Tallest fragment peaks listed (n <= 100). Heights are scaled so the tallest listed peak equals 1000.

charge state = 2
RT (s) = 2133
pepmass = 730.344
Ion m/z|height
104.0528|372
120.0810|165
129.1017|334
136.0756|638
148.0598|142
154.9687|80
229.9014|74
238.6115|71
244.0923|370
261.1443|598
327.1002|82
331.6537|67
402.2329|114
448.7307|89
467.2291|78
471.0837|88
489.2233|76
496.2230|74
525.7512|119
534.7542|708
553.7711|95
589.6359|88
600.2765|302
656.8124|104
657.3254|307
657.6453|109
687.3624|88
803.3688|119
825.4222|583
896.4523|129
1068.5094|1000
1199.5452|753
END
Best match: DQSGRLPAAGDMLE
Probability correct: 0.99
Next best: none
Chemical formula: C59H98N18O23S
Bonds covered: 7 of 13
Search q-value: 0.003
Precursor neutral mass: 1458.673 Da
Order taken from the database: D1-Q2, S3-L6, P7-A8, G10-D11
Marked peaks:
b11	1068.51
b12	1199.55
b11^2	534.75
y2	261.14
b8	825.42
M immonium	104.05
b2	244.09
b6	657.33
b12^2	600.28
y1	148.06
b9	896.45
b11-H2O^2	525.75
y8	803.37
b13^2	656.81
b9^2	448.73

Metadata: Sample details: organism: Tityus metuendus; material: crude soluble venom; extract: multi-enzymatic limited digestion (trypsin, Glu-C, chymotrypsin); method: nanoLC-MS/MS, Q Exactive Plus, positive mode, DDA Top12. Precursors were fragmented using HCD.